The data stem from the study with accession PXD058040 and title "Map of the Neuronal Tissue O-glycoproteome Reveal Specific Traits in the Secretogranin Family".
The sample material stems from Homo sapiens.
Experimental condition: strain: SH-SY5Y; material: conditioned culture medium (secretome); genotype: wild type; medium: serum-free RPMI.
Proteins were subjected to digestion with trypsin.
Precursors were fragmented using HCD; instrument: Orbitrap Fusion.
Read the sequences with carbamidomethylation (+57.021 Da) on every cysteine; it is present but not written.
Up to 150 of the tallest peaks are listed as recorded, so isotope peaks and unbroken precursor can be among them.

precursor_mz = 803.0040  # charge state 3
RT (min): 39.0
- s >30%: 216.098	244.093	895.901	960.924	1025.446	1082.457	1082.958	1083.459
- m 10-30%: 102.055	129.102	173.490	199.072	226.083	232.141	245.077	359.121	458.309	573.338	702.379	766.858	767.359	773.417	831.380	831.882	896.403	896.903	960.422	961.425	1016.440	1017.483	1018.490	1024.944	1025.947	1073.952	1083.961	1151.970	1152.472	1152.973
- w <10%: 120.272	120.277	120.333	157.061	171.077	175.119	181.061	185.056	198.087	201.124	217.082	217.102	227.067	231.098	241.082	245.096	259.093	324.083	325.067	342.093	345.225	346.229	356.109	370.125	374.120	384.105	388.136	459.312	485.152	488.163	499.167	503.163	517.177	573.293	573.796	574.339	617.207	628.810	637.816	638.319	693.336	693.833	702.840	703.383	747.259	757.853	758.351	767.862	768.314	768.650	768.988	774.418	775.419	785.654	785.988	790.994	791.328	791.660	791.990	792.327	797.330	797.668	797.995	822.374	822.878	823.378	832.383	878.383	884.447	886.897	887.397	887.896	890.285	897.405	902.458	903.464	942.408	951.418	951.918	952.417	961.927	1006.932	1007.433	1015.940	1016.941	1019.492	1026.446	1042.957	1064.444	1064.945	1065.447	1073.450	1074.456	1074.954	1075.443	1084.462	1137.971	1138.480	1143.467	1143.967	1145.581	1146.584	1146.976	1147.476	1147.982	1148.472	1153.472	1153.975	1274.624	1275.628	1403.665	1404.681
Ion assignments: {"175.119": "y1 +R", "232.141": "y2 +G", "345.225": "y3 +L", "458.309": "y4 +L", "573.338": "y5 +D", "702.379": "y6 +E", "773.417": "y7 +A", "902.458": "y8 +E", "1017.483": "y9 +D", "1145.581": "y10 +K", "573.293": "y10 2+", "1274.624": "y11 +E", "637.816": "y11 2+", "1403.665": "y12 +E", "766.858": "y13 2+ +E", "831.380": "y14 2+ +E", "895.901": "y15 2+ +E", "960.422": "y16 2+ +E", "1024.944": "y17 2+ +E", "1082.457": "y18 2+ +D", "1146.976": "y19 2+ +E", "244.093": "b2 +NE", "359.121": "b3 +D", "488.163": "b4 +E", "617.207": "b5 +E", "884.447": "y8-H2O", "628.810": "y11-H2O 2+", "693.336": "y12-H2O 2+", "757.853": "y13-H2O 2+", "758.351": "y13-NH3 2+", "822.374": "y14-H2O 2+", "886.897": "y15-H2O 2+", "951.418": "y16-H2O 2+", "1015.940": "y17-H2O 2+", "1073.450": "y18-H2O 2+", "1073.952": "y18-NH3 2+", "1137.971": "y19-H2O 2+", "226.083": "b2-H2O", "227.067": "b2-NH3", "342.093": "b3-NH3", "216.098": "a2", "797.330": "prec-NH3 3+", "217.082": "ED-CO internal", "231.098": "EE-CO internal", "241.082": "EE-H2O internal", "245.077": "ED internal", "259.093": "EE internal", "356.109": "EDE-H2O internal", "370.125": "EEE-H2O internal", "374.120": "EDE internal", "388.136": "EEE internal", "503.163": "EDEE internal", "517.177": "EEEE internal", "102.055": "imm(E)", "217.102": "a2 isotope", "245.096": "b2 isotope", "346.229": "y3 isotope", "459.312": "y4 isotope", "573.796": "y10 2+ isotope", "574.339": "y5 isotope", "638.319": "y11 2+ isotope", "693.833": "y12-H2O 2+ isotope", "703.383": "y6 isotope", "767.359": "y13 2+ isotope", "767.862": "y13 2+ 2nd isotope", "774.418": "y7 isotope", "775.419": "y7 2nd isotope", "797.668": "prec-NH3 3+ isotope", "822.878": "y14-H2O 2+ isotope", "823.378": "y14-H2O 2+ 2nd isotope", "831.882": "y14 2+ isotope", "832.383": "y14 2+ 2nd isotope", "887.397": "y15-H2O 2+ isotope", "887.896": "y15-H2O 2+ 2nd isotope", "896.403": "y15 2+ isotope", "896.903": "y15 2+ 2nd isotope", "897.405": "y15 2+ 3rd isotope", "903.464": "y8 isotope", "951.918": "y16-H2O 2+ isotope", "952.417": "y16-H2O 2+ 2nd isotope", "960.924": "y16 2+ isotope", "961.425": "y16 2+ 2nd isotope", "961.927": "y16 2+ 3rd isotope", "1016.440": "y17-H2O 2+ isotope", "1016.941": "y17-H2O 2+ 2nd isotope", "1018.490": "y9 isotope", "1019.492": "y9 2nd isotope", "1025.446": "y17 2+ isotope", "1025.947": "y17 2+ 2nd isotope", "1026.446": "y17 2+ 3rd isotope", "1074.456": "y18-NH3 2+ isotope", "1074.954": "y18-NH3 2+ 2nd isotope", "1082.958": "y18 2+ isotope", "1083.459": "y18 2+ 2nd isotope", "1083.961": "y18 2+ 3rd isotope", "1138.480": "y19-H2O 2+ isotope", "1146.584": "y10 isotope", "1147.476": "y19 2+ isotope", "1147.982": "y19 2+ 2nd isotope", "1275.628": "y11 isotope"}
Candidates:
1) NEDEEEEEEEKDEAEDLLGR [0.99]
Modifications: none; Molecular formula: C95H147N25O48; Precursor error: +3.0 ppm; Intensity explained: 81%; Cleavages seen: 19 of 19; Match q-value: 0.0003; From protein: FACT complex subunit SPT16 (SUPT16H, Q9Y5B9); Protein positions: 434-453